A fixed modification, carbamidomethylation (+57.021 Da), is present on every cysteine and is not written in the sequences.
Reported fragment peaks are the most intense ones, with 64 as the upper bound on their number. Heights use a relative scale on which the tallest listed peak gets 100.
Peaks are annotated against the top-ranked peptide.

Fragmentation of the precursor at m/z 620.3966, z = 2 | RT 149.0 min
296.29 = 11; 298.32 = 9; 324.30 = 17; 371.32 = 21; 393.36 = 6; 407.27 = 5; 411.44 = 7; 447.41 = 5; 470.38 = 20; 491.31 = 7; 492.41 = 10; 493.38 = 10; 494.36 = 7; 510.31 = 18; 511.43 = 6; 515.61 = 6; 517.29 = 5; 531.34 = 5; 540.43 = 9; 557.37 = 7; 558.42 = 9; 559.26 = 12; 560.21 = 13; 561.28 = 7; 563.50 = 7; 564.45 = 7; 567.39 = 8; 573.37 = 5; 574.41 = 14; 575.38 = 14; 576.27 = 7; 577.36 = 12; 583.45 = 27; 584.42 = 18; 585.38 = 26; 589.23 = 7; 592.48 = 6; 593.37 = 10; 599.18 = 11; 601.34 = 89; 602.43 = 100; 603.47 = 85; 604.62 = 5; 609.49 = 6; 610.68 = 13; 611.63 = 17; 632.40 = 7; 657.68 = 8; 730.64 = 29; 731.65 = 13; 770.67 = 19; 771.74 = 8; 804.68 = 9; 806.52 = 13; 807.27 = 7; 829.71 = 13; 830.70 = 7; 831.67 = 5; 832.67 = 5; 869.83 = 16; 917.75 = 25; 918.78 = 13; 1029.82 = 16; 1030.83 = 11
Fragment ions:
m/z 371.32: y3+ +PVR
m/z 470.38: y4+ +V
m/z 583.45: y5+ +L
m/z 730.64: y6+ +F
m/z 829.71: y7+ +V
m/z 1029.82: y9+ +SL
m/z 515.61: y9++
m/z 298.32: b3+ +PIS
m/z 411.44: b4+ +L
m/z 510.31: b5+ +V
m/z 657.68: b6+ +F
m/z 770.67: b7+ +L
m/z 869.83: b8+ +V
m/z 393.36: b4-H2O+
m/z 492.41: b5-H2O+
m/z 611.63: prec-H2O++
m/z 511.43: b5+ 13C
m/z 731.65: y6+ 13C
m/z 771.74: b7+ 13C
m/z 830.70: y7+ 13C
m/z 1030.83: y9+ 13C
Call: PISLVFLVPVR
Posterior probability: 99%
Modified residues: none; Mass error: +2.9 ppm; Cleavages seen: 7 of 10; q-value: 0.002; Protein: Integrin alpha-M (ITGAM, P11215); Location: 966-976; Organism: Homo sapiens; Observed mass: 1238.779 Da

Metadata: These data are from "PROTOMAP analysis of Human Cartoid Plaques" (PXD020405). Source organism: Homo sapiens. Experimental condition: material: carotid atherosclerotic plaque tissue; clinical group: carotid atherosclerosis; method: SDS-PAGE in-gel tryptic digest, label-free LC-MS/MS; fraction: gel band 2. Digestion was done with trypsin. Fragmentation type: CID. The fragment scans are low resolution (about ±0.5 m/z).